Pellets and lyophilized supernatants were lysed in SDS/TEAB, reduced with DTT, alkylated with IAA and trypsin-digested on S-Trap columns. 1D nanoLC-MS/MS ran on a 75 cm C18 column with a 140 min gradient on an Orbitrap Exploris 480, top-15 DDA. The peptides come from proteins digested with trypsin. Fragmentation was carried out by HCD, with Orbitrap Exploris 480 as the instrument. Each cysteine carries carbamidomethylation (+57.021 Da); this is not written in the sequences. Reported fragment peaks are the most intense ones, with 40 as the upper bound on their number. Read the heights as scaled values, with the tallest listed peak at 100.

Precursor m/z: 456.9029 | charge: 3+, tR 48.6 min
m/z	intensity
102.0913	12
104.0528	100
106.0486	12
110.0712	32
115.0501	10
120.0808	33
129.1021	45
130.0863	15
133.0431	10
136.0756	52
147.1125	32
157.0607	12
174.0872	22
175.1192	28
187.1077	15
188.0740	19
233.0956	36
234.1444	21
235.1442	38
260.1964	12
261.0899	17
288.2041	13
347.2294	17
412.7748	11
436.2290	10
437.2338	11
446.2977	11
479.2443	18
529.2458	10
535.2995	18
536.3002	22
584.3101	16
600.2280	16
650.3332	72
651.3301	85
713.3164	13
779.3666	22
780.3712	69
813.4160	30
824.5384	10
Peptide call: NSPLHDGAMVISK [confident, 99%]
Molecular formula: C58H97N17O19S
Theoretical neutral mass: 1367.6867 Da
Backbone bonds with an ion: 6 of 12
Neutral mass: 1367.687 Da
Order not fixed by the main ion series: N1-S2, P3-L4, H5-M9
Fragment annotation: y1 147.1125 | y2 234.1444 | y3 347.2294 | y4 446.2977 | y9^2 479.2443 | y11^2 584.3101 | y1-H2O 129.1021 | y1-NH3 130.0863 | a2 174.0872 | M immonium 104.0528 | H immonium 110.0712